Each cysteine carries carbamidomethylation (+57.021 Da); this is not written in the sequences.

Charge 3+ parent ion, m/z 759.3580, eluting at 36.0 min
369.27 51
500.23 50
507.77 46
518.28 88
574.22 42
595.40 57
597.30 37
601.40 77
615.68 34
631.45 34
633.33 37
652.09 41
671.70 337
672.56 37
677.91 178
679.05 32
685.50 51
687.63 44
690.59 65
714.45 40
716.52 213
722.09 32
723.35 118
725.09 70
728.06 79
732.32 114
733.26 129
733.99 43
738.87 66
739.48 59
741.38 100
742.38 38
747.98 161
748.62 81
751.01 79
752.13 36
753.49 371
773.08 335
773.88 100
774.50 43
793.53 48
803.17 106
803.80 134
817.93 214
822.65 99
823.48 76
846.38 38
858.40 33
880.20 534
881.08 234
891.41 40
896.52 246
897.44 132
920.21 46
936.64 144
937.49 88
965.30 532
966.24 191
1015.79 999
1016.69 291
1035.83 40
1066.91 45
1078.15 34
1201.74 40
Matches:
1) DMTGLDVIEINMHVDDVMTK - 99%
Chemical formula: C95H158N24O34S3
Precursor mass error: -0.6 ppm
Explained intensity: 46%
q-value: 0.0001
Neutral mass: 2275.052 Da
Order not fixed by the main ion series: D1-M2, M12-K20
Fragment matches:
369.27 51 n/a
500.23 50 b5-H2O
507.77 46 n/a
518.28 88 b5
574.22 42 n/a
595.40 57 y10++
597.30 37 n/a
601.40 77 b11++
615.68 34 n/a
631.45 34 n/a
633.33 37 b6
652.09 41 y11++
671.70 337 n/a
672.56 37 n/a
677.91 178 n/a
679.05 32 n/a
685.50 51 n/a
687.63 44 n/a
690.59 65 n/a
714.45 40 n/a
716.52 213 y12++
722.09 32 n/a
723.35 118 n/a
725.09 70 n/a
728.06 79 n/a
732.32 114 b7
733.26 129 n/a
733.99 43 n/a
738.87 66 n/a
739.48 59 n/a
741.38 100 n/a
742.38 38 n/a
747.98 161 n/a
748.62 81 n/a
751.01 79 n/a
752.13 36 n/a
753.49 371 precursor-H2O+++
773.08 335 y13++
773.88 100 n/a
774.50 43 n/a
793.53 48 n/a
803.17 106 n/a
803.80 134 n/a
817.93 214 n/a
822.65 99 y14++
823.48 76 n/a
846.38 38 n/a
858.40 33 n/a
880.20 534 y15++
881.08 234 n/a
891.41 40 n/a
896.52 246 n/a
897.44 132 n/a
920.21 46 n/a
936.64 144 y16++
937.49 88 n/a
965.30 532 y17++
966.24 191 n/a
1015.79 999 y18++
1016.69 291 n/a
1035.83 40 n/a
1066.91 45 n/a
1078.15 34 n/a
1201.74 40 b11

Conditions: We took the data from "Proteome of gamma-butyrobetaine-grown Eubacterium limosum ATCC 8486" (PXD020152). The sample was prepared from Eubacterium limosum. The sample: strain: ATCC 8486; genome: CP019962.1; material: cells; treatment: gamma-butyrobetaine as growth substrate; dose: 50 mM; medium: defined anaerobic low salt medium. The proteins underwent trypsin digestion. The data come from Orbitrap Fusion. Expect fragment mass errors of up to 0.5 m/z.